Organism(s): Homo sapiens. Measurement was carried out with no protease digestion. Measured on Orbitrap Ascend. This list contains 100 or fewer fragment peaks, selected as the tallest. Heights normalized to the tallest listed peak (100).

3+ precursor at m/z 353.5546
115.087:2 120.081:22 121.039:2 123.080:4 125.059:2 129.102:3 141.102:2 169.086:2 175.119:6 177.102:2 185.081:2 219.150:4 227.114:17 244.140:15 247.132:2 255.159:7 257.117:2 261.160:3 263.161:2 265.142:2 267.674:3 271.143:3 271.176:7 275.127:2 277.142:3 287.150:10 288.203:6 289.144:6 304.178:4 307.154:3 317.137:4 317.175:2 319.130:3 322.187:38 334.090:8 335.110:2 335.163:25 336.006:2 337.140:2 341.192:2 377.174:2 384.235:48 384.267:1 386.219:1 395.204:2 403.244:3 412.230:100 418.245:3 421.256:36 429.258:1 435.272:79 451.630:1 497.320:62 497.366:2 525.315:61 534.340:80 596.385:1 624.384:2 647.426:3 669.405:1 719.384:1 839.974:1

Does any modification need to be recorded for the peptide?
No, nothing to report.

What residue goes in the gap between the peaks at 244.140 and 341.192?
The difference is 97.052, which corresponds to proline (P), residue mass 97.053.

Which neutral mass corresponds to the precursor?
Subtract 1.00728 from the m/z and multiply the result by 3: 1057.642 Da.

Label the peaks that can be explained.
y2 +RI 288.203, y3 +F 435.272, y4 +V 534.340, y4 2+ 267.674, y5 +I 647.426, b2 +SR 244.140, b3 +P 341.192, b4 +A 412.230, b5 +I 525.315, b5 2+ 263.161, b6 +V 624.384, y2-NH3 271.176, y3-NH3 418.245, b2-NH3 227.114, b4-NH3 395.204, a4 384.235, a5 497.320, a6 596.385, internal FR 304.178, internal VFR 403.244, imm. F 120.081

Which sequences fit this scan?
SRPAIVFRI
ID confidence: 0.99
Could also be: none close

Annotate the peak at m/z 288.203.
m/z 288.203 corresponds to y2, i.e. the last 2 residues (RI), charge 1+.